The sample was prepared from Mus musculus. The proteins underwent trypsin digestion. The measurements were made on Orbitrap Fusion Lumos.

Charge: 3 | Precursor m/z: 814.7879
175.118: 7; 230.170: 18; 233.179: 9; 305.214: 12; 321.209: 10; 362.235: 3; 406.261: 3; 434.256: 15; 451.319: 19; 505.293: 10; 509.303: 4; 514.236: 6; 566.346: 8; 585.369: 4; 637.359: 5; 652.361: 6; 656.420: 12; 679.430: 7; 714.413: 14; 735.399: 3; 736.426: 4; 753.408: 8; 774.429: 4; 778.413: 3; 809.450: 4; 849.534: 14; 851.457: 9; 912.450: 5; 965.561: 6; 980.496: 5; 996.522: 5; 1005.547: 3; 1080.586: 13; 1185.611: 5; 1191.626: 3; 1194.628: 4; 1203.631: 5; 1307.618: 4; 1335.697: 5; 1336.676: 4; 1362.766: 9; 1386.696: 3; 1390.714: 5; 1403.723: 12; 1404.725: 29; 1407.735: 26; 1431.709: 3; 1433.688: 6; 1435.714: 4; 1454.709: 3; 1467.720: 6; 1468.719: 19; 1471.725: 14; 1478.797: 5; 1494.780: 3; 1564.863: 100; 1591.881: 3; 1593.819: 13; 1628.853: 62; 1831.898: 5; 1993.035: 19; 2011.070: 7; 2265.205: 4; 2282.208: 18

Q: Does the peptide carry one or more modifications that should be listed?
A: Yes, this peptide has a TMTpro tag on the N-terminus and a TMTpro tag on K16.

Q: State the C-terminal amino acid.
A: K (lysine).

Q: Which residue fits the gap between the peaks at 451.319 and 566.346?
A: The match is aspartate (D): gap 115.027, residue mass 115.027.

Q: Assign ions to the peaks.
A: y1 451.319, b1 434.256, y5 849.534, b7 1080.586, b11 1593.819, cleaved tag 305.214, b2 505.293, y9 1362.766, b4 753.408, y2 566.346, y3 679.430, DQNR internal 514.236, b3 652.361, b6 965.561, b15++ 996.522, b10 1478.797, a1 406.261, b8-NH3 1191.626, b4-H2O 735.399

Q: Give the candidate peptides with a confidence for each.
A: {"(tmtpro)-EAFTVIDQNRDGIIDK(tmtpro)": 0.99}

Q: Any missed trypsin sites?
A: The missed-cleavage count is 1, with no cut after R10.